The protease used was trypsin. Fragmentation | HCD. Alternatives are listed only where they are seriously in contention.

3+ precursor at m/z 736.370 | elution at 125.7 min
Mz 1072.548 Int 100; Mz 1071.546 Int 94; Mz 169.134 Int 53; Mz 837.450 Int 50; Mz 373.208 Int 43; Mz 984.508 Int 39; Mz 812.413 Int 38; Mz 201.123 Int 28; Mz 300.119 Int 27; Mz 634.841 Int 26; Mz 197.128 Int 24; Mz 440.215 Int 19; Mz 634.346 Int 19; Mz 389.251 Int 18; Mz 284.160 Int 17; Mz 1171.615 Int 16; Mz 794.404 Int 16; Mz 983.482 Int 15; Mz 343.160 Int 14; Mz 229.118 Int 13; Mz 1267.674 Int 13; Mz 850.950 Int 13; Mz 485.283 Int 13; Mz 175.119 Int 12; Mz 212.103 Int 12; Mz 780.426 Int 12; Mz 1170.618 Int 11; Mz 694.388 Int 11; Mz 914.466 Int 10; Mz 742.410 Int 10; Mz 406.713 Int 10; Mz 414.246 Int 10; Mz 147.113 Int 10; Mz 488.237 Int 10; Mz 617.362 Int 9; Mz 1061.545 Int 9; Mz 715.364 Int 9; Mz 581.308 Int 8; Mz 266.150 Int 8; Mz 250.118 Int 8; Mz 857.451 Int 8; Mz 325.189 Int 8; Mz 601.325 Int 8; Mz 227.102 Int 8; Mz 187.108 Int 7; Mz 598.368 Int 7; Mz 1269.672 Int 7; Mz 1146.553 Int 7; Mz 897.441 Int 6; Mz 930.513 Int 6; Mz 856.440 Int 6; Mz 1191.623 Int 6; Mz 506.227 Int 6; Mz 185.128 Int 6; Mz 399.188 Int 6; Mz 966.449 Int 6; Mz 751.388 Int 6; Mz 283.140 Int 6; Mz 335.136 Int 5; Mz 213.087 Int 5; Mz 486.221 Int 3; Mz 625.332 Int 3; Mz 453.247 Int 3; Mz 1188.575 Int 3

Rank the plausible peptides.
APNLGQLYGFYGNPNLDPEK [good, 90%]

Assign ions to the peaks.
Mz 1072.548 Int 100 ?; Mz 1071.546 Int 94 ?; Mz 169.134 Int 53 ?; Mz 837.450 Int 50 ?; Mz 373.208 Int 43 y3; Mz 984.508 Int 39 ?; Mz 812.413 Int 38 y7; Mz 201.123 Int 28 ?; Mz 300.119 Int 27 ?; Mz 634.841 Int 26 ?; Mz 197.128 Int 24 ?; Mz 440.215 Int 19 internal PNLD; Mz 634.346 Int 19 ?; Mz 389.251 Int 18 ?; Mz 284.160 Int 17 ?; Mz 1171.615 Int 16 ?; Mz 794.404 Int 16 y7-H2O; Mz 983.482 Int 15 y9; Mz 343.160 Int 14 internal NLD; Mz 229.118 Int 13 ?; Mz 1267.674 Int 13 ?; Mz 850.950 Int 13 ?; Mz 485.283 Int 13 ?; Mz 175.119 Int 12 ?; Mz 212.103 Int 12 ?; Mz 780.426 Int 12 ?; Mz 1170.618 Int 11 ?; Mz 694.388 Int 11 b7; Mz 914.466 Int 10 b9; Mz 742.410 Int 10 ?; Mz 406.713 Int 10 y7 2+; Mz 414.246 Int 10 ?; Mz 147.113 Int 10 y1; Mz 488.237 Int 10 y4; Mz 617.362 Int 9 ?; Mz 1061.545 Int 9 b10; Mz 715.364 Int 9 y6; Mz 581.308 Int 8 b6; Mz 266.150 Int 8 ?; Mz 250.118 Int 8 ?; Mz 857.451 Int 8 b8; Mz 325.189 Int 8 internal PNL; Mz 601.325 Int 8 y5; Mz 227.102 Int 8 ?; Mz 187.108 Int 7 y3 2+; Mz 598.368 Int 7 ?; Mz 1269.672 Int 7 ?; Mz 1146.553 Int 7 y10; Mz 897.441 Int 6 b9-NH3; Mz 930.513 Int 6 ?; Mz 856.440 Int 6 ?; Mz 1191.623 Int 6 ?; Mz 506.227 Int 6 ?; Mz 185.128 Int 6 ?; Mz 399.188 Int 6 ?; Mz 966.449 Int 6 y9-NH3; Mz 751.388 Int 6 ?; Mz 283.140 Int 6 b3; Mz 335.136 Int 5 internal YGN; Mz 213.087 Int 5 ?; Mz 486.221 Int 3 ?; Mz 625.332 Int 3 ?; Mz 453.247 Int 3 b5; Mz 1188.575 Int 3 ?

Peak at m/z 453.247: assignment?
The peak at m/z 453.247 is the ion b5, which here means the first 5 residues (APNLG), charge 1+.